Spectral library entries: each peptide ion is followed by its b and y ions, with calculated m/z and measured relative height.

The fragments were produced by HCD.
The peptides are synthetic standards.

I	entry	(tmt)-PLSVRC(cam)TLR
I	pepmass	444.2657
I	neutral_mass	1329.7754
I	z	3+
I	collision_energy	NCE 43
| Ion m/z | RA | Annotation |
| ----- | ----- | ----- |
| 175.119 | 100 | y1 |
| 288.203 | 16 | y2 |
| 327.223 | 3 | b1 |
| 389.251 | 11 | y3 |
| 391.758 | 12 | b5++ |
| 402.729 | 3 | y6++ |
| 440.307 | 40 | b2 |
| 446.245 | 5 | y7++ |
| 471.773 | 6 | b6++ |
| 502.787 | 7 | y8++ |
| 522.297 | 8 | b7++ |
| 527.339 | 42 | b3 |
| 549.281 | 30 | y4 |
| 626.407 | 5 | b4 |
END

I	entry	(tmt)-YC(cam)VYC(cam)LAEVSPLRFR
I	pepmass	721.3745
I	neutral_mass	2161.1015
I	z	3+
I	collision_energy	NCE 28
| Ion m/z | RA | Annotation |
| ----- | ----- | ----- |
| 175.119 | 46 | y1 |
| 322.187 | 6 | y2 |
| 344.716 | 16 | y5++ |
| 388.232 | 13 | y6++ |
| 393.234 | 14 | b1 |
| 437.767 | 100 | y7++ |
| 502.288 | 7 | y8++ |
| 537.806 | 8 | y9++ |
| 652.333 | 23 | b3 |
| 674.364 | 7 | y11++ |
| 688.425 | 24 | y5 |
| 755.895 | 10 | y12++ |
| 775.457 | 18 | y6 |
| 815.396 | 25 | b4 |
| 874.526 | 11 | y7 |
| 885.445 | 18 | y14++ |
| 975.427 | 18 | b5 |
| 994.502 | 18 | b14++ |
| 1088.511 | 8 | b6 |
| 1288.590 | 11 | b8 |
| 1387.659 | 8 | b9 |
END

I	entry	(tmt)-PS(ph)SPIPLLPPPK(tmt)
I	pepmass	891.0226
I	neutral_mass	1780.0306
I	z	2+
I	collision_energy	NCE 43
| Ion m/z | RA | Annotation |
| ----- | ----- | ----- |
| 327.223 | 3 | b1 |
| 376.276 | 85 | y1 |
| 473.328 | 80 | y2 |
| 494.221 | 4 | b2 |
| 552.373 | 6 | y8++ |
| 570.381 | 100 | y3 |
| 581.253 | 5 | b3 |
| 667.434 | 75 | y4 |
| 678.306 | 1 | b4 |
| 780.518 | 2 | y5 |
| 791.390 | 16 | b5 |
| 990.655 | 1 | y7 |
| 1001.527 | 3 | b7 |
END

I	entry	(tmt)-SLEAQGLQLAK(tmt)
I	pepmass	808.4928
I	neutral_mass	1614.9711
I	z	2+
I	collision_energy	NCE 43
| Ion m/z | RA | Annotation |
| ----- | ----- | ----- |
| 317.202 | 86 | b1 |
| 376.276 | 72 | y1 |
| 430.286 | 45 | b2 |
| 447.313 | 55 | y2 |
| 559.329 | 100 | b3 |
| 560.397 | 29 | y3 |
| 630.366 | 45 | b4 |
| 688.456 | 24 | y4 |
| 758.425 | 42 | b5 |
| 815.446 | 62 | b6 |
| 858.561 | 22 | y6 |
| 928.530 | 38 | b7 |
| 986.620 | 12 | y7 |
| 1056.589 | 32 | b8 |
END

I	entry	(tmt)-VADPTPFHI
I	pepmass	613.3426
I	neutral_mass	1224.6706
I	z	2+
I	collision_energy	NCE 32
| Ion m/z | RA | Annotation |
| ----- | ----- | ----- |
| 269.161 | 55 | y2 |
| 329.239 | 6 | b1 |
| 400.276 | 5 | b2 |
| 416.229 | 3 | y3 |
| 513.282 | 23 | y4 |
| 515.303 | 100 | b3 |
| 547.795 | 17 | b8++ |
| 612.355 | 2 | b4 |
| 614.330 | 1 | y5 |
| 711.382 | 20 | y6 |
| 713.403 | 34 | b5 |
| 957.524 | 37 | b7 |
END

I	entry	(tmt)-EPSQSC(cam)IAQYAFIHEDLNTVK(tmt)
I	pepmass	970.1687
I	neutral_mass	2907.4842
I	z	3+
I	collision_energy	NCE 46
| Ion m/z | RA | Annotation |
| ----- | ----- | ----- |
| 359.213 | 91 | b1 |
| 376.276 | 100 | y1 |
| 456.266 | 8 | b2 |
| 475.344 | 34 | y2 |
| 543.298 | 28 | b3 |
| 576.392 | 22 | y3 |
| 671.356 | 38 | b4 |
| 690.435 | 18 | y4 |
| 758.388 | 31 | b5 |
| 803.519 | 10 | y5 |
| 918.419 | 63 | b6 |
| 1031.503 | 22 | b7 |
| 1047.588 | 5 | y7 |
| 1102.540 | 22 | b8 |
| 1119.575 | 4 | y17++ |
| 1230.599 | 14 | b9 |
END

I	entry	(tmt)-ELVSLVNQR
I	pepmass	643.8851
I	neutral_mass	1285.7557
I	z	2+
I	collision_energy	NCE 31
| Ion m/z | RA | Annotation |
| ----- | ----- | ----- |
| 175.119 | 51 | y1 |
| 303.178 | 16 | y2 |
| 359.213 | 83 | b1 |
| 417.220 | 12 | y3 |
| 472.297 | 58 | b2 |
| 516.289 | 13 | y4 |
| 571.365 | 65 | b3 |
| 629.373 | 20 | y5 |
| 658.397 | 81 | b4 |
| 716.405 | 73 | y6 |
| 771.481 | 100 | b5 |
| 815.473 | 62 | y7 |
| 870.550 | 84 | b6 |
| 928.557 | 93 | y8 |
| 984.593 | 35 | b7 |
| 1112.651 | 25 | b8 |
END

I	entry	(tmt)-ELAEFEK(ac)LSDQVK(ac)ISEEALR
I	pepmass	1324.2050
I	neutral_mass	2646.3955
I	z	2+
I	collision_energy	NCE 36
| Ion m/z | RA | Annotation |
| ----- | ----- | ----- |
| 175.119 | 39 | y1 |
| 288.203 | 6 | y2 |
| 359.213 | 100 | b1 |
| 472.297 | 84 | b2 |
| 488.283 | 22 | y4 |
| 543.334 | 67 | b3 |
| 617.325 | 8 | y5 |
| 672.377 | 98 | b4 |
| 704.357 | 32 | y6 |
| 817.441 | 11 | y7 |
| 819.445 | 40 | b5 |
| 948.488 | 46 | b6 |
| 987.547 | 18 | y8 |
| 988.520 | 10 | y16++ |
| 1086.615 | 9 | y9 |
| 1118.593 | 54 | b7 |
| 1214.674 | 73 | y10 |
| 1231.677 | 25 | b8 |
| 1329.701 | 18 | y11 |
| 1416.733 | 28 | y12 |
| 1433.736 | 12 | b10 |
| 1529.817 | 13 | y13 |
END

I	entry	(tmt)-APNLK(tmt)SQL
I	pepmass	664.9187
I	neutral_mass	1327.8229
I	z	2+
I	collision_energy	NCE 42
| Ion m/z | RA | Annotation |
| ----- | ----- | ----- |
| 301.207 | 100 | b1 |
| 398.260 | 5 | b2 |
| 491.826 | 12 | b5++ |
| 512.303 | 19 | b3 |
| 514.819 | 4 | y7++ |
| 535.342 | 8 | b6++ |
| 599.371 | 6 | b7++ |
| 625.387 | 16 | b4 |
| 704.450 | 24 | y4 |
| 817.534 | 12 | y5 |
| 931.577 | 9 | y6 |
| 1028.630 | 45 | y7 |
END